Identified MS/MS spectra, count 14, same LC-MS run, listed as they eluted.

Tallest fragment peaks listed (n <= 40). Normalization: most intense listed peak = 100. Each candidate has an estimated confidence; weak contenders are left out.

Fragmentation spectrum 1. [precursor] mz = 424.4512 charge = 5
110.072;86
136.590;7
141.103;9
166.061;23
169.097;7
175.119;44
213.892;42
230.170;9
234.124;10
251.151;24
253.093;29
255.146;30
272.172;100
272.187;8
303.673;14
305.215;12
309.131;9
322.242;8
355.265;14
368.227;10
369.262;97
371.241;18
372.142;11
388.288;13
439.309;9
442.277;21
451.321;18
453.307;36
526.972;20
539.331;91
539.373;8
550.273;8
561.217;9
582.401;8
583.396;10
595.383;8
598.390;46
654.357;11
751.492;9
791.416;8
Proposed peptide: [TMTpro]-K[TMTpro]PALGNHHDPAVPR picked at isotope +1
Reliability: 0.99
Also possible: none in contention
Calculated mass: 2116.2151 Da
Intensity explained: 68%
Ions assigned: imm. H at 110.072 | y2(2+) at 136.590 | internal-PA-CO at 141.103 | internal-PA at 169.097 | y1 at 175.119 | internal-HD at 253.093 | y2-NH3 at 255.146 | y2 at 272.172 | intact tag at 305.215 | internal-GNH at 309.131 | b1(2+) at 369.262 | y3 at 371.241 | y4 at 442.277 | b3(2+) at 453.307 | b9(3+) at 526.972 | y5 at 539.331 | y10(2+) at 550.273 | b6(2+) at 595.383 | y6 at 654.357 | y7 at 791.416

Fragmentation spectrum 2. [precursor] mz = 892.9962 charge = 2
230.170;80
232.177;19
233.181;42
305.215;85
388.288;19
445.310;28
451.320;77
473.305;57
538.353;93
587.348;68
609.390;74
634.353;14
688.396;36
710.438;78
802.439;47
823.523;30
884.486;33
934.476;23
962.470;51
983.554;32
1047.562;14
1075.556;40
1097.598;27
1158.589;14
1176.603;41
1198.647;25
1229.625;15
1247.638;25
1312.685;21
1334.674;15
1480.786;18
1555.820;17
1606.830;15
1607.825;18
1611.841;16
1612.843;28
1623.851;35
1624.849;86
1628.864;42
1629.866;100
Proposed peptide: [TMTpro]-PANTNC[Carbamidomethyl]LTASK[TMTpro]
Reliability: 0.99
Also possible: none in contention
Calculated mass: 1783.9748 Da
Intensity explained: 66%
Cleavage: one end was not made by the enzyme
Ions assigned: intact tag at 305.215 | a2 at 445.310 | y1 at 451.320 | b2 at 473.305 | y2 at 538.353 | b3 at 587.348 | y3 at 609.390 | b4 at 688.396 | y4 at 710.438 | b5 at 802.439 | y5 at 823.523 | precursor-NH3(2+) at 884.486 | a6 at 934.476 | b6 at 962.470 | y6 at 983.554 | a7 at 1047.562 | b7 at 1075.556 | y7 at 1097.598 | b8-H2O at 1158.589 | b8 at 1176.603 | y8 at 1198.647 | b9-H2O at 1229.625 | b9 at 1247.638 | y9 at 1312.685 | b10 at 1334.674

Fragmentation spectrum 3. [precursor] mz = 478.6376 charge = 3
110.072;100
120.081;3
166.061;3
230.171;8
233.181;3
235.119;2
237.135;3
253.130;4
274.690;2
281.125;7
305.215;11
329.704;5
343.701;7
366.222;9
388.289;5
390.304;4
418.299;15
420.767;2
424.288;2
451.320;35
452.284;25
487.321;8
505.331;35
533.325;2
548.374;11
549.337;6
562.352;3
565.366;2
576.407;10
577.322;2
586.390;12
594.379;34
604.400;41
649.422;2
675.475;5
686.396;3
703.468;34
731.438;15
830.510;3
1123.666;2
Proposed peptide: [TMTpro]-LSVVHE[Methyl]K[TMTpro]
Reliability: 0.90
Also possible: none in contention
Calculated mass: 1432.8899 Da
Intensity explained: 80%
Ions assigned: imm. H at 110.072 | internal-VH at 237.135 | internal-HE[Methyl]-CO at 253.130 | internal-HE[Methyl] at 281.125 | intact tag at 305.215 | y3(2+) at 366.222 | a1 at 390.304 | b1 at 418.299 | b5(2+) at 420.767 | y1 at 451.320 | b2-H2O at 487.321 | b2 at 505.331 | a3 at 576.407 | b3-H2O at 586.390 | y2 at 594.379 | b3 at 604.400 | a4 at 675.475 | b4 at 703.468 | y3 at 731.438 | y4 at 830.510

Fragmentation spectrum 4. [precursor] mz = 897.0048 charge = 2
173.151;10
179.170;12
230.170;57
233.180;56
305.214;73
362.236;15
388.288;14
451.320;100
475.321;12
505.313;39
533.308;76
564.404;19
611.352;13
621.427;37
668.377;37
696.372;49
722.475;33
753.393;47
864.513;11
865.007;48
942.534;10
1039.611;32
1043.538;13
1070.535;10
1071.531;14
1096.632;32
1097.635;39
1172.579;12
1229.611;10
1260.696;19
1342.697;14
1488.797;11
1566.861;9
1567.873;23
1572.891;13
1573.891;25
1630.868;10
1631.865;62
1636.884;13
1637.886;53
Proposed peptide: [TMTpro]-PMYGPGYTGLK[TMTpro] picked at isotope +1
Reliability: 0.90
Also possible: none in contention
Calculated mass: 1790.9886 Da
Intensity explained: 54%
Ions assigned: intact tag at 305.214 | y1 at 451.320 | a2 at 505.313 | b2 at 533.308 | y2 at 564.404 | y3 at 621.427 | a3 at 668.377 | b3 at 696.372 | y4 at 722.475 | b4 at 753.393 | y7 at 1039.611 | b7 at 1070.535 | b7 13C at 1071.531 | y8 at 1096.632 | y8 13C at 1097.635

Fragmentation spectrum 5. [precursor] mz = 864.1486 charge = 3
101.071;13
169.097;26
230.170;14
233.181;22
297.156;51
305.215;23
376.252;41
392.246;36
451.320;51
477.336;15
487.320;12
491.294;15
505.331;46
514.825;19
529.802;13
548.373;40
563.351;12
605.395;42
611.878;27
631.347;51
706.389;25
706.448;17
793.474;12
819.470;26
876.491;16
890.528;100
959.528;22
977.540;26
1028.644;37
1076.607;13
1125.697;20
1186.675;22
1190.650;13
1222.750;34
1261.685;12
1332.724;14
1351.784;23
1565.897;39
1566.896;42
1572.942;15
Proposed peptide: [TMTpro]-WTNLGTVNAAAPAQPSTGPK[TMTpro] picked at isotope +1
Reliability: 0.99
Also possible: none in contention
Calculated mass: 2588.4208 Da
Intensity explained: 53%
Ions assigned: imm. Q at 101.071 | internal-AP at 169.097 | internal-PAQ at 297.156 | intact tag at 305.215 | y1 at 451.320 | b1 at 491.294 | y2 at 548.373 | y3 at 605.395 | b3 at 706.389 | y4 at 706.448 | y5 at 793.474 | b4 at 819.470 | b5 at 876.491 | y6 at 890.528 | b6-H2O at 959.528 | b6 at 977.540 | b7 at 1076.607 | y9 at 1186.675 | b8 at 1190.650 | b9 at 1261.685 | b10 at 1332.724

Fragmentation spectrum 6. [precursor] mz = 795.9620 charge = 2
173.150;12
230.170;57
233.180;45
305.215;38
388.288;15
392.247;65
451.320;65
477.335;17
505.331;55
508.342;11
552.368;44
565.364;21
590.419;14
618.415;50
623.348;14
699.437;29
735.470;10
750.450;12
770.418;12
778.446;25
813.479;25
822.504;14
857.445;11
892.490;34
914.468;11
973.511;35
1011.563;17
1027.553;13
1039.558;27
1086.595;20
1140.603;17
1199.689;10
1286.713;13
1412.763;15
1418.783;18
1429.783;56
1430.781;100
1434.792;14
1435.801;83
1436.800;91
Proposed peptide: [TMTpro]-SLLC[Carbamidomethyl]NFTK[TMTpro]
Reliability: 0.99
Also possible: none in contention
Calculated mass: 1589.9096 Da
Intensity explained: 49%
Cleavage: one end was not made by the enzyme
Ions assigned: intact tag at 305.215 | b1 at 392.247 | y1 at 451.320 | a2 at 477.335 | b2 at 505.331 | y2 at 552.368 | a3 at 590.419 | b3 at 618.415 | y3 at 699.437 | a4 at 750.450 | b4 at 778.446 | y4 at 813.479 | b5 at 892.490 | y5 at 973.511 | a6 at 1011.563 | b6 at 1039.558 | y6 at 1086.595 | b7 at 1140.603 | y7 at 1199.689

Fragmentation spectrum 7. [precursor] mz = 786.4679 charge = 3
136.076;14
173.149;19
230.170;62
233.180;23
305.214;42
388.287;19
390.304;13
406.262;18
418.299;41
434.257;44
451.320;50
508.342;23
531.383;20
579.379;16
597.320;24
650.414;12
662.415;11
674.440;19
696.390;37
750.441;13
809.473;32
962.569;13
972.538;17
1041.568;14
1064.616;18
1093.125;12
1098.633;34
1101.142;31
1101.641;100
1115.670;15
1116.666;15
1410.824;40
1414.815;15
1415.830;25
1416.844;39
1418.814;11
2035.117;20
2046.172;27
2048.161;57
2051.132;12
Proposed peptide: [TMTpro]-EYVLYLRPTGPLAQK[TMTpro] picked at isotope +1
Reliability: 0.99
Also possible: none in contention
Calculated mass: 2355.3811 Da
Intensity explained: 31%
Ions assigned: imm. Y at 136.076 | intact tag at 305.214 | a1 at 406.262 | b1 at 434.257 | y1 at 451.320 | y2 at 579.379 | b2 at 597.320 | y3 at 650.414 | b3 at 696.390 | b4 at 809.473 | b5 at 972.538 | y8 at 1115.670 | y8 13C at 1116.666

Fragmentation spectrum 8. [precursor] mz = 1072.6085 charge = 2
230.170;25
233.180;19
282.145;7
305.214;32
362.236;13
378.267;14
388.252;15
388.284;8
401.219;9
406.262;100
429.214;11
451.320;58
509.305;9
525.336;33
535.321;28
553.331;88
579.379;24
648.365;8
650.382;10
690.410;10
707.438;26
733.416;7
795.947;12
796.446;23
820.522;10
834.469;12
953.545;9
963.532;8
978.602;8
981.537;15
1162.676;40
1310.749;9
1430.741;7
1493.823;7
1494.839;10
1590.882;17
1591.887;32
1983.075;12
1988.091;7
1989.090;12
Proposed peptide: [TMTpro]-TFPPSFPSGTIQQK[TMTpro] picked at isotope +1
Reliability: 0.99
Also possible: none in contention
Calculated mass: 2142.1970 Da
Intensity explained: 78%
Ions assigned: internal-PPS at 282.145 | intact tag at 305.214 | a1 at 378.267 | b1 at 406.262 | internal-FPPS at 429.214 | y1 at 451.320 | a2 at 525.336 | b2-H2O at 535.321 | b2 at 553.331 | y2 at 579.379 | b3 at 650.382 | y3-NH3 at 690.410 | y3 at 707.438 | y12(2+) at 795.947 | y12(2+) 13C at 796.446 | y4 at 820.522 | b5 at 834.469 | a6 at 953.545 | b6-H2O at 963.532 | b6 at 981.537 | y8 at 1162.676 | y11 at 1493.823 | y12 at 1590.882 | y12 13C at 1591.887

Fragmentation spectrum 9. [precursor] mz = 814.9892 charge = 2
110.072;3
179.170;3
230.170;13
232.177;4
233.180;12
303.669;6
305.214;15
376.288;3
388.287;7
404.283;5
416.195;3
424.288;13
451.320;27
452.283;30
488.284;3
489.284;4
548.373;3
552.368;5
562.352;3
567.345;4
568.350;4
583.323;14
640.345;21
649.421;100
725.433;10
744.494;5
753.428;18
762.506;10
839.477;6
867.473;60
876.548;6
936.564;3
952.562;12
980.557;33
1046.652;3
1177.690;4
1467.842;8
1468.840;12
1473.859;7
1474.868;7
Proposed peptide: [TMTpro]-FMGINIPTK[TMTpro]
Reliability: 0.99
Also possible: none in contention
Calculated mass: 1627.9617 Da
Intensity explained: 78%
Cleavage: one end was not made by the enzyme
Ions assigned: intact tag at 305.214 | internal-MGIN at 416.195 | a1 at 424.288 | y1 at 451.320 | b1 at 452.283 | y2 at 552.368 | b2 at 583.323 | b3 at 640.345 | y3 at 649.421 | a4 at 725.433 | y4-H2O at 744.494 | b4 at 753.428 | y4 at 762.506 | a5 at 839.477 | b5 at 867.473 | y5 at 876.548 | a6 at 952.562 | b6 at 980.557 | y7 at 1046.652 | y8 at 1177.690

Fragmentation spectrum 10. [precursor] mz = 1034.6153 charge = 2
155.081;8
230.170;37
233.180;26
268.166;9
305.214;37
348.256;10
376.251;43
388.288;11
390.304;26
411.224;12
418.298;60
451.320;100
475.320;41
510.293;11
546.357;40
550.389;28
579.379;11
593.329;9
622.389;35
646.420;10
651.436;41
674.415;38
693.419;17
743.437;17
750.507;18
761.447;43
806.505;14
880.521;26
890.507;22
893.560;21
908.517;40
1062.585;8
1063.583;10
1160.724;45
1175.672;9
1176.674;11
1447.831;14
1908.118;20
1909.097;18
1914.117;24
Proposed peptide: [TMTpro]-LQQSFPGIE[Methyl]VTVK[TMTpro]
Reliability: 0.90
Also possible: none in contention
Calculated mass: 2067.2225 Da
Intensity explained: 68%
Ions assigned: internal-PG at 155.081 | internal-PGI at 268.166 | intact tag at 305.214 | a1 at 390.304 | internal-PGIE[Methyl] at 411.224 | b1 at 418.298 | y1 at 451.320 | internal-PGIE[Methyl]V at 510.293 | b2 at 546.357 | y2 at 550.389 | a3 at 646.420 | y3 at 651.436 | b3 at 674.415 | b4-H2O at 743.437 | y4 at 750.507 | b4 at 761.447 | a5 at 880.521 | b5-H2O at 890.507 | y5 at 893.560 | b5 at 908.517 | b7 at 1062.585 | b7 13C at 1063.583 | y8 at 1160.724 | b8 at 1175.672 | b8 13C at 1176.674

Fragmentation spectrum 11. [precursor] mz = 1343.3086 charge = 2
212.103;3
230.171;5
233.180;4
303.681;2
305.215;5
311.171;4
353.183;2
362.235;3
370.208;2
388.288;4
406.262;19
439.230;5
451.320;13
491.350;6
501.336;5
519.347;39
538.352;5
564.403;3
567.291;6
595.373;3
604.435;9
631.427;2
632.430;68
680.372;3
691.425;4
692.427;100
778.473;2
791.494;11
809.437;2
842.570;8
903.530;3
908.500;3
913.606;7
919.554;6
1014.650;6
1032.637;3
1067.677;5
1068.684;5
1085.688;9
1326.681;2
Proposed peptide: [TMTpro]-TIIPLATAPNVQQIQVPGSK[TMTpro] picked at isotope +2
Reliability: 0.99
Also possible: none in contention
Calculated mass: 2682.5929 Da
Intensity explained: 89%
Ions assigned: internal-PN at 212.103 | intact tag at 305.215 | internal-PNV at 311.171 | internal-QQI at 370.208 | b1 at 406.262 | internal-PNVQ at 439.230 | y1 at 451.320 | a2 at 491.350 | b2-H2O at 501.336 | b2 at 519.347 | y2 at 538.352 | internal-PNVQQ at 567.291 | y3 at 595.373 | a3 at 604.435 | b3 at 632.430 | internal-PNVQQI at 680.372 | y4 at 692.427 | y5 at 791.494 | b5 at 842.570 | b6 at 913.606 | y6 at 919.554 | b7 at 1014.650 | y7 at 1032.637 | b8-H2O at 1067.677 | b8-H2O 13C at 1068.684 | b8 at 1085.688

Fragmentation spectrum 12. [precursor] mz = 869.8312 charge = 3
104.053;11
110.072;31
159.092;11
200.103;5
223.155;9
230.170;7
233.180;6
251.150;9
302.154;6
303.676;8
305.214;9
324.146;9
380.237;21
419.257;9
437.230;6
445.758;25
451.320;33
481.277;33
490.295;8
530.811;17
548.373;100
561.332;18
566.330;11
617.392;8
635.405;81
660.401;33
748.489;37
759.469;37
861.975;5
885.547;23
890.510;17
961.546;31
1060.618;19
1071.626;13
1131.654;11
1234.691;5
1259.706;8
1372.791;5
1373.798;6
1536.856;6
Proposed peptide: [TMTpro]-NAAVVMAVAQLYWHISPK[TMTpro] picked at isotope +1
Reliability: 0.99
Also possible: none in contention
Calculated mass: 2605.4700 Da
Intensity explained: 82%
Ions assigned: imm. M at 104.053 | imm. H at 110.072 | imm. W at 159.092 | internal-AQ at 200.103 | internal-HI-CO at 223.155 | internal-HI at 251.150 | internal-VMA at 302.154 | intact tag at 305.214 | internal-WH at 324.146 | b1 at 419.257 | internal-WHI at 437.230 | y1 at 451.320 | b2 at 490.295 | y2 at 548.373 | b3 at 561.332 | y3-H2O at 617.392 | y3 at 635.405 | b4 at 660.401 | y4 at 748.489 | b5 at 759.469 | y5 at 885.547 | b6 at 890.510 | b7 at 961.546 | b8 at 1060.618 | y6 at 1071.626 | b9 at 1131.654 | y7 at 1234.691 | b10 at 1259.706 | b11 at 1372.791 | b11 13C at 1373.798

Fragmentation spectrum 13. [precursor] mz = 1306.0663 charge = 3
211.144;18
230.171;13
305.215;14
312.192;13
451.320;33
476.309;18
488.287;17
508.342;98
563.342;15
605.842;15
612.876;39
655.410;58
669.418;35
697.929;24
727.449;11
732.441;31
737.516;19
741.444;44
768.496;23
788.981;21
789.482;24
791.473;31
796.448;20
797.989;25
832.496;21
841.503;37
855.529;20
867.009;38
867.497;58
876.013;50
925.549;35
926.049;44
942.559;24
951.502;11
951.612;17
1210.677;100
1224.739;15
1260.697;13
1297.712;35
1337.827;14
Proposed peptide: [TMTpro]-K[TMTpro]VDSSVLGSLSSVPLTGFSFSPGNSSLFGK[TMTpro] picked at isotope +2
Reliability: 0.99
Also possible: none in contention
Calculated mass: 3913.1659 Da
Intensity explained: 76%
Ions assigned: internal-PL at 211.144 | intact tag at 305.215 | internal-PLT at 312.192 | y1 at 451.320 | b3(2+) at 476.309 | y2 at 508.342 | b5(2+) at 563.342 | y9(2+) at 605.842 | b6(2+) at 612.876 | y3 at 655.410 | b7(2+) at 669.418 | b8(2+) at 697.929 | b9-H2O(2+) at 732.441 | b1 at 737.516 | b9(2+) at 741.444 | y4 at 768.496 | b10-H2O(2+) at 788.981 | b10-H2O(2+) 13C at 789.482 | b10(2+) at 797.989 | b11-H2O(2+) at 832.496 | b11(2+) at 841.503 | y5 at 855.529 | b12-H2O(2+) at 876.013 | y6 at 942.559 | b3 at 951.612 | y9 at 1210.677 | b6 at 1224.739 | y10 at 1297.712 | b7 at 1337.827

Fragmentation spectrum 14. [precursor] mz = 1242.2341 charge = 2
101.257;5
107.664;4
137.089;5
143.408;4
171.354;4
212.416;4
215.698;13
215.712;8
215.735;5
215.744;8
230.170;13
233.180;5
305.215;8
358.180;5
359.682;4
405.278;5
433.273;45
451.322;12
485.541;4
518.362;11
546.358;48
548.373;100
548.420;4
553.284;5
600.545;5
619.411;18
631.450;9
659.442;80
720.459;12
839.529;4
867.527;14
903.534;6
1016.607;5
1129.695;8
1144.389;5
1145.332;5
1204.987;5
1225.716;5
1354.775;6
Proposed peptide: [TMTpro]-QLLPM[Oxidation]LLQGTSIFTAPK[TMTpro] picked at isotope +1
Reliability: 0.98
Also possible: none in contention
Calculated mass: 2481.4526 Da
Intensity explained: 77%
Ions assigned: intact tag at 305.215 | internal-LPM[Oxidation] at 358.180 | a1 at 405.278 | b1 at 433.273 | y1 at 451.322 | a2 at 518.362 | b2 at 546.358 | y2 at 548.373 | y3 at 619.411 | a3 at 631.450 | b3 at 659.442 | y4 at 720.459 | b5-CH4SO at 839.529 | y5 at 867.527 | b5 at 903.534 | b6 at 1016.607 | b7 at 1129.695 | y9 at 1225.716

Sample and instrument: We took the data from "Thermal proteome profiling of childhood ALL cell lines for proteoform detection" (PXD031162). Organism(s): Homo sapiens. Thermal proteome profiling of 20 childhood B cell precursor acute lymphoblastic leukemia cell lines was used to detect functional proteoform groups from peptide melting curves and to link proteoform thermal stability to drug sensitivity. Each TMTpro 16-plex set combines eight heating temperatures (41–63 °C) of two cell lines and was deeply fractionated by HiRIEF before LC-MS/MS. Sample details: material: cells; health: childhood B cell precursor acute lymphoblastic leukemia; extract: soluble protein after heat treatment; fraction: 56. enzyme=trypsin. Mass spectrometer Q Exactive HF, fragmentation HCD.